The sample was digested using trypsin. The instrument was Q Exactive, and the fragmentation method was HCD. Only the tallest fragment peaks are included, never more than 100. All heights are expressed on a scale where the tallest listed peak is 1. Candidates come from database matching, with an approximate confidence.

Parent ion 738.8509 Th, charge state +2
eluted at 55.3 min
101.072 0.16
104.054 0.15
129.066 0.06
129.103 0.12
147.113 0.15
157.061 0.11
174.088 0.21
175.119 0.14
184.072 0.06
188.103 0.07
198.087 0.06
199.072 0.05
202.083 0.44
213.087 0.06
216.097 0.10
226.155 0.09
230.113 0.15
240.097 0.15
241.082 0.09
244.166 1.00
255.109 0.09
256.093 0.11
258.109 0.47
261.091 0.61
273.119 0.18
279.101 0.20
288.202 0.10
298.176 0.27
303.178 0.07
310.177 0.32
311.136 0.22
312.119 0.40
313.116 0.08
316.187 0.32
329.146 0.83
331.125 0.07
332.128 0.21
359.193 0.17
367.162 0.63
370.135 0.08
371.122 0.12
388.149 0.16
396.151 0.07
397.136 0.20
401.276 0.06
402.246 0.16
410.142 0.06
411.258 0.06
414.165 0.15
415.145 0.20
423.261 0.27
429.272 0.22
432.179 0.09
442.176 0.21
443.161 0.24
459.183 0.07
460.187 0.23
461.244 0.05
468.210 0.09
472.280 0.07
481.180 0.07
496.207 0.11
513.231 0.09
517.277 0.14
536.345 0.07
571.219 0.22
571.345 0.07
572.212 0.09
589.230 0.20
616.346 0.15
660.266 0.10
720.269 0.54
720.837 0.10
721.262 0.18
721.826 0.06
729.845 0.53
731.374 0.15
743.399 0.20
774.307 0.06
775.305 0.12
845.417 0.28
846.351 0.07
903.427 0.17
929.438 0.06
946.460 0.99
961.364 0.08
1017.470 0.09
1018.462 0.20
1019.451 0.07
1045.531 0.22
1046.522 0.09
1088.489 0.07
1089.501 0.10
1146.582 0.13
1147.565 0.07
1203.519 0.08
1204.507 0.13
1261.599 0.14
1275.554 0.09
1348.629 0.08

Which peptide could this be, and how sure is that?
QSDTVTNDVDVQR (99%)

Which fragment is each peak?
a1 (101.072), y1 (175.119), a2 (188.103), b2-H2O (198.087), b2-NH3 (199.072), b2 (216.097), y2 (303.178), b3-H2O (313.116), internal NDV (329.146), b3 (331.125), y3 (402.246), b4-H2O (414.165), b4-NH3 (415.145), b4 (432.179), b5-H2O (513.231), y4 (517.277), y5 (616.346), precursor-H2O++ (729.845), y6 (731.374), y7 (845.417), y8-NH3 (929.438), y8 (946.460), y9 (1045.531), y10 (1146.582), y11 (1261.599), y12 (1348.629)

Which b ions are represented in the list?
b2, b3 and b4.

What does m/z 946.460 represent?
That's y8 at m/z 946.460, in other words the last 8 residues (TNDVDVQR), charge 1+.